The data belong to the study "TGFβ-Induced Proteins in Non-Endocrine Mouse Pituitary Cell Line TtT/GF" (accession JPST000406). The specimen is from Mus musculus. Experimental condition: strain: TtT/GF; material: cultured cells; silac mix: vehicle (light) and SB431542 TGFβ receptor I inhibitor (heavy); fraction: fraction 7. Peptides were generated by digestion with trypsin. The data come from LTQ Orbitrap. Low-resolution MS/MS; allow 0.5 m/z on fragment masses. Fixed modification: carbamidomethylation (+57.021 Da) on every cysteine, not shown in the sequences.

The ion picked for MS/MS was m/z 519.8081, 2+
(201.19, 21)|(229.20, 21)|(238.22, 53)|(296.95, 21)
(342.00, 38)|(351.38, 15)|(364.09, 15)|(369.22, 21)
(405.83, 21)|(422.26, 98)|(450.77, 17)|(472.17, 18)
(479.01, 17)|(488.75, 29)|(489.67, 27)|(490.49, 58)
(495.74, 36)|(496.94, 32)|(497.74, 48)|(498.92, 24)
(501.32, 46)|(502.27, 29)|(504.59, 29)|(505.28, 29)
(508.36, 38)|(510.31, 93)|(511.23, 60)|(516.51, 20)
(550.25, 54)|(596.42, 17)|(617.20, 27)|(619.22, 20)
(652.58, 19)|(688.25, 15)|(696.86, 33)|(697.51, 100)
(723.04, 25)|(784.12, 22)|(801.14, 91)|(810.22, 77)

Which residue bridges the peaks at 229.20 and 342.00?
A gap of 112.80 fits leucine or isoleucine (L/I), residue mass 113.08.

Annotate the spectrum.
  201.19 a_2
  229.20 b_2
  238.22 y_2
  342.00 b_3
  351.38 y_3
  405.83 y_7^2
  422.26 y_4
  550.25 y_5
  617.20 b_5
  688.25 b_6
  697.51 y_6
  810.22 y_7

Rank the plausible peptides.
DLLFQALGR(+6) (99%)

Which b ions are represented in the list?
b2, b3, b5 and b6.